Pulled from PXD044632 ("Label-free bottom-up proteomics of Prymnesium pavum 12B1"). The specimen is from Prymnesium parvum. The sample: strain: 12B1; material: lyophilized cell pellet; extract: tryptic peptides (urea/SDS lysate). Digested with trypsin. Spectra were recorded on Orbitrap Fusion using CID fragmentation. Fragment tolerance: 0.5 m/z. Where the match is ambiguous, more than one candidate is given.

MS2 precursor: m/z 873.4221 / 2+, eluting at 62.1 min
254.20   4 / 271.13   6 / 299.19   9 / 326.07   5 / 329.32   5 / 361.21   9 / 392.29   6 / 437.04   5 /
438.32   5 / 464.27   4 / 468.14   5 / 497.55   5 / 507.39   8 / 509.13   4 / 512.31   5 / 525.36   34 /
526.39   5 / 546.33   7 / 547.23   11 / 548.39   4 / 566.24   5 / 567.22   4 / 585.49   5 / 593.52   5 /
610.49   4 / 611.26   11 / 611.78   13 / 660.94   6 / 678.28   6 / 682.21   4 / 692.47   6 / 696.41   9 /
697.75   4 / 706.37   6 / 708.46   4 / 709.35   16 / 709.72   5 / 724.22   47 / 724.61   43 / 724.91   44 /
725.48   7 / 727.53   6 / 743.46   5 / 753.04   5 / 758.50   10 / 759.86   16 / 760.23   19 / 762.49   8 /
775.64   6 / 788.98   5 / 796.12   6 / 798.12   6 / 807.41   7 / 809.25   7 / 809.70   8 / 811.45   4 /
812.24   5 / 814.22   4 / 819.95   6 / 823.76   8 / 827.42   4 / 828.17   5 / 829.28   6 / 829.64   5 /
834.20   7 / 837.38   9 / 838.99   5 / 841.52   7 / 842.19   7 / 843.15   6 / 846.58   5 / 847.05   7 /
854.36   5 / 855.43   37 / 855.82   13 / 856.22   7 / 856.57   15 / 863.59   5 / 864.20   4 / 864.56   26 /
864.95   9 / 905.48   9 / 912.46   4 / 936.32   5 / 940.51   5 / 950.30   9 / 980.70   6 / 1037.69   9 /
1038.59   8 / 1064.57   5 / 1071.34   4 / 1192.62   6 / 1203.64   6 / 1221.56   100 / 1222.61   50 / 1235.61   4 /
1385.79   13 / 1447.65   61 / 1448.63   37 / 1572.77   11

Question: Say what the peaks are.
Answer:
- y(3) +SVR, 361.21
- y(4) +W, 547.23
- y(7) +SGA, 762.49
- y(9) +ST, 950.30
- y(10) +S, 1037.69
- y(12) +PS, 1221.56
- y(12)²⁺, 611.78
- y(14) +PE, 1447.65
- y(14)²⁺, 724.22
- y(15)²⁺ +A, 760.23
- b(4), 299.19
- b(6) +PE, 525.36
- b(8) +PS, 709.35
- b(15), 1385.79
- y(12)-H2O, 1203.64
- y(16)-NH3, 1572.77
- b(6)-H2O, 507.39
- a(4), 271.13
- a(10), 855.43
- parent-H2O²⁺, 864.56
- b(6)+i, 526.39
- y(4)+i, 548.39
- y(12)+i, 1222.61
- y(14)+i, 1448.63

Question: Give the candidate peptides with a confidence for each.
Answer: VGAAPEPSSSTSGAWSVR
Match probability: 0.99

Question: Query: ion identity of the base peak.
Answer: mz=1221.56; ion=y(12); description=the last 12 residues (PSSSTSGAWSVR), charge 1+

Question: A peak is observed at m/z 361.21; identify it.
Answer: The signal at m/z 361.21 corresponds to y(3), namely the last 3 residues (SVR), charge 1+.